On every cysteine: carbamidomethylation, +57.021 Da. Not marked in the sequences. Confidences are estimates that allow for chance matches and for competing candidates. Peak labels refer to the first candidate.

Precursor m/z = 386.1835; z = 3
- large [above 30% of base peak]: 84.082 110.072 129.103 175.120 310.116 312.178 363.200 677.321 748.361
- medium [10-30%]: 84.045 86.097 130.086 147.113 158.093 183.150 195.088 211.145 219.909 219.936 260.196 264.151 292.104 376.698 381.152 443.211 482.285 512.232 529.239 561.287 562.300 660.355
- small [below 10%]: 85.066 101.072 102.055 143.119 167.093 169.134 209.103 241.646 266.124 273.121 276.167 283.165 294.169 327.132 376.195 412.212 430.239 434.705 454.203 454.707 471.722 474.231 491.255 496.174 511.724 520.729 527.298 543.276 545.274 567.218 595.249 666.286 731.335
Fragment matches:
175.120	y1
276.167	y2
363.200	y3
491.255	y4
562.300	y5
677.321	y6
748.361	y7
443.211	y8++
471.722	y9++
529.239	y10++
595.249	b6
666.286	b7
158.093	y1-NH3
474.231	y4-NH3
545.274	y5-NH3
731.335	y7-NH3
434.705	y8-NH3++
520.729	y10-NH3++
266.124	internal-GHA
310.116	internal-DGH
381.152	internal-DGHA
84.045	imm(Q-NH3)
101.072	imm(Q)
110.072	imm(H)
Sequences that fit:
  VDGHADAQSTR | 99%
PTMs: none | Elemental formula: C45H73N17O19 | Calculated monoisotopic mass: 1155.5269 Da | Explained intensity: 48% | Bond coverage: 10 of 10 | Neutral mass: 1155.529 Da

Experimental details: The sample comes from Drosophila melanogaster. Sample details: material: flight muscle. Proteins were digested with trypsin. Which instrument and fragmentation? Q Exactive HF and HCD.